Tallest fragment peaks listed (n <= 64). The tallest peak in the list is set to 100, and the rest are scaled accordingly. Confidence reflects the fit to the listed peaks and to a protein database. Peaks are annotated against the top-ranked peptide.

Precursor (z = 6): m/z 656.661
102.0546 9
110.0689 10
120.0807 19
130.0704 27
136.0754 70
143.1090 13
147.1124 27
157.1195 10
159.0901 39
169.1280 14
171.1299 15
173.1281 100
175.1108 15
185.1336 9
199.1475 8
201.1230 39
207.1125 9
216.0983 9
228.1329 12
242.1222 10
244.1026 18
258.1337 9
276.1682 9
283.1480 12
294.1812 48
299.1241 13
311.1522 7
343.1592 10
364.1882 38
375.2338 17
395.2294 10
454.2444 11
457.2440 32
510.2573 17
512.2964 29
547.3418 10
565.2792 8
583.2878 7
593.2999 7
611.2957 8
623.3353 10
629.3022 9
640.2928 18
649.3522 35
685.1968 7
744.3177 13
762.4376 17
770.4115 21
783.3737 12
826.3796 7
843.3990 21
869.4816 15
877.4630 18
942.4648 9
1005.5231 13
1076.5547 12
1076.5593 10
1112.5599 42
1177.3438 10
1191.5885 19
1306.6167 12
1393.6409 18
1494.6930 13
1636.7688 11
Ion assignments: 375.2338 = y3 +SIR, 512.2964 = y4 +H, 649.3522 = y5 +H, 762.4376 = y6 +I, 877.4630 = y7 +D, 1005.5231 = y8 +Q, 1076.5593 = y9 +A, 1191.5885 = y10 +D, 1306.6167 = y11 +D, 1393.6409 = y12 +S, 1494.6930 = y13 +T, 783.3737 = y14(2+) +A, 1636.7688 = y15 +A, 228.1329 = b2 +VQ, 343.1592 = b3 +D, 744.3177 = b6 +WTN, 843.3990 = b7 +V, 942.4648 = b8 +V, 1112.5599 = b10 +VA, 826.3796 = b7-17, 216.0983 = internal GTG, 454.2444 = internal PVWA, 102.0546 = imm(E), 110.0689 = imm(H), 136.0754 = imm(Y), 159.0901 = imm(W)
Putative peptide: VQDWTNVVVAYEPVWAIGTGLAATSDDAQDIHHSIR
Posterior probability: 0.99
Molecular formula: C175H264N48O56 | Backbone bonds with an ion: 19 of 35 | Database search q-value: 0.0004 | Residues the ladder does not order: V1-Q2, W4-N6, V9-A10, Y11-L21, S34-R36

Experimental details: The protease used was trypsin.